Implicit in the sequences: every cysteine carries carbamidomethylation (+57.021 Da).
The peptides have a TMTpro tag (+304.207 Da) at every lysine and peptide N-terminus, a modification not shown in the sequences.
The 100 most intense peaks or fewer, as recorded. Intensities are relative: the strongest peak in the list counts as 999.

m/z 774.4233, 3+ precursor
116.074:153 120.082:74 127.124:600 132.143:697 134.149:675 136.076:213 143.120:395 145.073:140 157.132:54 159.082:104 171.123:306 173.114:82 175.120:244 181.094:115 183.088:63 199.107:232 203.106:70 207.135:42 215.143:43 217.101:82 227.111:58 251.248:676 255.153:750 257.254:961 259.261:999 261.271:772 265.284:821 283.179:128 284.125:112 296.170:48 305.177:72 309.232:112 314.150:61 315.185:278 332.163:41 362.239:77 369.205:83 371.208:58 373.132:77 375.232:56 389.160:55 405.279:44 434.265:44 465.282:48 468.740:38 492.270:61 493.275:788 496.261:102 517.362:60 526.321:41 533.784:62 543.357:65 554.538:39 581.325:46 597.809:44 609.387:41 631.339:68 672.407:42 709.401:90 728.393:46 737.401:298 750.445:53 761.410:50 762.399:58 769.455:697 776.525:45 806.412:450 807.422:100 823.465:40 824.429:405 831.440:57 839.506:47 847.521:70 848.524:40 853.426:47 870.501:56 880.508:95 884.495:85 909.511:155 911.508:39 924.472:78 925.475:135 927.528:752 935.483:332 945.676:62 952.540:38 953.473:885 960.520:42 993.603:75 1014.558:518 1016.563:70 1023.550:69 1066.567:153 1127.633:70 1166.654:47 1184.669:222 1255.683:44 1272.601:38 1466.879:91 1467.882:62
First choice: GMPFSELAGLSGTPEGLVVR (confidence 99%)
Modifications: only the fixed ones; Molecular formula: C97[13C]7H170N24[15N]2O31S; Cleavages seen: 15 of 19; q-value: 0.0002; Order not shown by the fragments: P3-F4, G16-V19
Fragment assignments:
953.47	b6
493.28	b2
927.53	y9
132.14	reporter
769.46	y7
134.15	reporter
127.12	reporter
1014.56	y10
806.41	b5-H2O
824.43	b5
737.40	b4
175.12	y1
1184.67	y12
909.51	y9-H2O
1066.57	b7
925.48	a6
284.13	internal PEG
807.42	b5-H2O isotope
709.40	a4
362.24	b1
120.08	imm F
1127.63	y11
543.36	y5
314.15	internal PFS-H2O
870.50	y8
465.28	a2
1166.65	y12-H2O
1255.68	y13
672.41	y6
332.16	internal PFS

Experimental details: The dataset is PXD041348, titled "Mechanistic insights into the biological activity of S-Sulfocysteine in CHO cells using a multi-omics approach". Sample source (organism): Cricetulus griseus. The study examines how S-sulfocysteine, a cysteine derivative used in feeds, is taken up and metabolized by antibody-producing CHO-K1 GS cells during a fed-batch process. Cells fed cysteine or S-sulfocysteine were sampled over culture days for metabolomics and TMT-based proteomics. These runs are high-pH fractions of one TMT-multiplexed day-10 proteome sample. Sample details: run type: fraction series; strain: CHO-K1 GS; material: cells; extract: tryptic peptides, high pH reversed-phase fraction; fraction: fraction 3. Proteins were subjected to digestion with trypsin. For these measurements the instrument was timsTOF Pro.